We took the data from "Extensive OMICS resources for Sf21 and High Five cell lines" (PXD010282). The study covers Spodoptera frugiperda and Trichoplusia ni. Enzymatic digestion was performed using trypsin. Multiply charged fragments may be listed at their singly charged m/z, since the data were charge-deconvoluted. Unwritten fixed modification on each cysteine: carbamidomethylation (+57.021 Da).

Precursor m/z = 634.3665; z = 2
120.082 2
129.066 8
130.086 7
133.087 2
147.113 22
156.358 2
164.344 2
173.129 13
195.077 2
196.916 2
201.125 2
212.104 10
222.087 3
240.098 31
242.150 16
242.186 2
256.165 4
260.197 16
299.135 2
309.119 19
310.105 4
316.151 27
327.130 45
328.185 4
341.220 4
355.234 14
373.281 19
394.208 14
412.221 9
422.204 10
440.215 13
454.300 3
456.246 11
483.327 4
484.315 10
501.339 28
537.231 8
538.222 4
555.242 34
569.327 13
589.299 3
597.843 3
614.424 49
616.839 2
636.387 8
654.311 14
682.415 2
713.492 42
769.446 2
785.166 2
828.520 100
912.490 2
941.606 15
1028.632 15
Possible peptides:
* [-17.0265]-QQSLDVIQLLK (99%)
Elemental formula: C57H98N14O18
Mass error: +0.1 ppm
Intensity explained: 89%
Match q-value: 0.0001
Neutral mass: 1266.718 Da
Stretches of unproven order: Q1-Q2
Assigned peaks: y7 (828.520), y5 (614.424), b3 (327.130), y6 (713.492), b5 (555.242), b2 (240.098), y4 (501.339), internal SLD (316.151), y1 (147.113), y3 (373.281), b3-H2O (309.119), y2 (260.197), internal IQ (242.150), y9 (1028.632), y8 (941.606), internal IQL (355.234), b6 (654.311), internal SL-CO (173.129), b4 (440.215), internal DVIQ (456.246), y4-NH3 (484.315), b4-H2O (422.204), a2 (212.104), a4 (412.221), b5-H2O (537.231), y1-NH3 (130.086), b3-NH3 (310.105), internal VIQ (341.220), internal LDV (328.185), y4-H2O (483.327), b2-H2O (222.087), internal VIQL (454.300), internal SL (201.125), a3 (299.135), y2-H2O (242.186)